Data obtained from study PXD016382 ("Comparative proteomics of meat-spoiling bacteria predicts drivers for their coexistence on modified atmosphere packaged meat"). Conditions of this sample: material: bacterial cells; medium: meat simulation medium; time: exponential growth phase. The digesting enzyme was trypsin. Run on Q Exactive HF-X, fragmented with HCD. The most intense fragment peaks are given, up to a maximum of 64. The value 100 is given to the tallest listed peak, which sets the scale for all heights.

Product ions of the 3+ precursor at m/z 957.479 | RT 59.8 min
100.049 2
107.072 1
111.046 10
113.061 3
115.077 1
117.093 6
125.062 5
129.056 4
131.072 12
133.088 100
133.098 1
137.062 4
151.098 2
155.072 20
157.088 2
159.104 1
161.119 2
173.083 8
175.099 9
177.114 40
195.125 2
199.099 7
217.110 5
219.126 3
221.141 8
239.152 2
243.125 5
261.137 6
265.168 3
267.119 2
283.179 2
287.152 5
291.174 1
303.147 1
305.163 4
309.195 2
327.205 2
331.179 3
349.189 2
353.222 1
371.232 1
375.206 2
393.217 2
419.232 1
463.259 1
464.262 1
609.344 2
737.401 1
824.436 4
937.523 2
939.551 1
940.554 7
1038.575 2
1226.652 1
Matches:
  MYDSGDYSIKEILESTTISQGTLYR (0.90)
Formula: C125H196N30O45S | Calculated mass: 2869.3692 Da | Backbone bonds with an ion: 6 of 24 | From protein: Resolvase (CKN69_13260, A0A2R8A4U3) | Residues: 153-177 | Precursor neutral mass: 2869.415 Da
Marked peaks:
- 609.344: y5
- 737.401: y6
- 824.436: y7
- 937.523: y8
- 1038.575: y9
- 1226.652: y11
- 267.119: a2